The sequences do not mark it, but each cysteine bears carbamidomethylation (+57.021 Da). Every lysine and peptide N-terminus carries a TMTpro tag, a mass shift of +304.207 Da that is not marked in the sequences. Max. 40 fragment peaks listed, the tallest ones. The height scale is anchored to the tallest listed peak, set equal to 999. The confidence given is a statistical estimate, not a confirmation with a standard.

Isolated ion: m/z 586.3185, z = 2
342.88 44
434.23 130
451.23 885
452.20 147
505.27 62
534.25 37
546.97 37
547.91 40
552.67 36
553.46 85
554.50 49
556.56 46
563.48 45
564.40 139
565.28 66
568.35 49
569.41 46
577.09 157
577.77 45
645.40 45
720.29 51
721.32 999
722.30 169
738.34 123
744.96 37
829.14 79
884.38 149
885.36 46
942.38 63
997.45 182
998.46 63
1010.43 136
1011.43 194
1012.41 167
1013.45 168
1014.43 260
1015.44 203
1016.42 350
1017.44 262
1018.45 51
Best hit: EATDYLR (high, 98%)
Modified residues: only the fixed ones
Monoisotopic mass: 1170.6205 Da
Precursor error: +1.6 ppm
Cleavages seen: 5 of 6
From protein: Dystonin (DST, Q03001)
Species: Homo sapiens
Precursor neutral mass: 1170.622 Da
Annotation:
434.23  b1+
451.23  y3+
452.20  y3+ iso1
505.27  b2+
577.09  p-H2O++
720.29  y6-H2O+
721.32  b4+
722.30  b4+ iso1
738.34  y6+
884.38  b5+
885.36  b5+ iso1
997.45  b6+
998.46  b6+ iso1

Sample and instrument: This one is from Homo sapiens. Recorded for this sample: material: retina (macular punch inferior to fovea); mixed in multiplex: post-mortem interval 12 h and 18 h, 7 donors; fraction: high pH fraction 20% acetonitrile. Peptides were produced with trypsin as the protease. These are CID spectra acquired on Orbitrap Eclipse. MS2 resolution: low (0.5 m/z tolerance).